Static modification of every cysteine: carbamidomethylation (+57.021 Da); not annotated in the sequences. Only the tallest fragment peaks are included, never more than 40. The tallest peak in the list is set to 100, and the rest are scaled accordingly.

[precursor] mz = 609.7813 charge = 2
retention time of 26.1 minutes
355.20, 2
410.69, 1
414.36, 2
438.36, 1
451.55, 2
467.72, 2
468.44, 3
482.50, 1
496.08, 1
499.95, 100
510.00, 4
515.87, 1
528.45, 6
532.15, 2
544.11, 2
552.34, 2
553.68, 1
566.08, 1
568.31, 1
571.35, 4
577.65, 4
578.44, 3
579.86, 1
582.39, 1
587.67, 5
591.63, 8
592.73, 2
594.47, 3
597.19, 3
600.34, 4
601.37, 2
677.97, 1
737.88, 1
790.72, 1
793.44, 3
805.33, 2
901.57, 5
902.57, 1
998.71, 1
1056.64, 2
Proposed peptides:
1) YGPPEM[+15.9949]FYAK (prob. 0.90)
Molecular formula: C58H79N11O16S; Calculated mass: 1217.5427 Da; Precursor mass error: +4.4 ppm; Intensity explained: 58%; Bond coverage: 3 of 9; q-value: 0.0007; Source protein: Protein kinase, putative (Tb10.61.1900, Q388C7); Protein positions: 237-246; Organism: Trypanosoma brucei; Precursor neutral mass: 1217.548 Da; Order not shown by the fragments: Y1-G2, P4-M6, F7-K10
Peak assignments: y4 528.45, y7 +PEM[+15.9949] 901.57, y8^2 +P 499.95, y7 13C 902.57

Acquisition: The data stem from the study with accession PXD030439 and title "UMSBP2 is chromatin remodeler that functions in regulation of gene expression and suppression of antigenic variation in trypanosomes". The analysed material came from Trypanosoma brucei. The enzyme used for digestion was trypsin. MS instrument: LTQ Orbitrap | fragmentation: CID. Fragment tolerance: 0.5 m/z.